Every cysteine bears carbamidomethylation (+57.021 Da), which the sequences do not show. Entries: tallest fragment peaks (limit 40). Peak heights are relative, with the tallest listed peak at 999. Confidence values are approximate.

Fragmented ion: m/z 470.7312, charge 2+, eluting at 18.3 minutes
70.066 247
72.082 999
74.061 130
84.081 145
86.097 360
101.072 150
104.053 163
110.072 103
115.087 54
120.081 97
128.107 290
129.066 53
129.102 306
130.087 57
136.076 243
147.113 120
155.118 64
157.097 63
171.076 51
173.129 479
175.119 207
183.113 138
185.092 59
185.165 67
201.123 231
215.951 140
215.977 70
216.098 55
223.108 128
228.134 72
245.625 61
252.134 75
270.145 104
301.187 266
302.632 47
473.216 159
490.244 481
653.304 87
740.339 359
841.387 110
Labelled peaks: 175.119 (y1 +R), 490.244 (y4 +PSM), 245.625 (y4^2), 653.304 (y5 +Y), 740.339 (y6 +S), 841.387 (y7 +T), 201.123 (b2 +VT), 473.216 (y4-NH3), 183.113 (b2-H2O), 270.145 (b3-H2O), 173.129 (a2), 157.097 (int(PS-CO)), 185.092 (int(PS)), 70.066 (immonium P), 72.082 (immonium V), 74.061 (immonium T), 104.053 (immonium M), 136.076 (immonium Y)
Putative peptide: VTSYPSMR, near certain, 99%
Molecular formula: C40H65N11O13S
Matched intensity: 61%
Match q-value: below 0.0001
Organism: Echinococcus multilocularis
Neutral mass: 939.448 Da

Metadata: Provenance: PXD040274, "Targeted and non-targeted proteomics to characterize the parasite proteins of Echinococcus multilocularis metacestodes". The sample comes from Echinococcus multilocularis. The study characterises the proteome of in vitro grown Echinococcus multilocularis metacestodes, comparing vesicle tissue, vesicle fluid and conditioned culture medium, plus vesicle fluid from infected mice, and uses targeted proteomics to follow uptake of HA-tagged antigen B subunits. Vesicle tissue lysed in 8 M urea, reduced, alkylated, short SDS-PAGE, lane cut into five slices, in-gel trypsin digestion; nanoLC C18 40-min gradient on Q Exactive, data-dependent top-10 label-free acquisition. Sample details: material: metacestode vesicle tissue; method: nanoLC C18, Q Exactive, data-dependent label-free. Peptides were generated by digestion with trypsin. These are HCD spectra.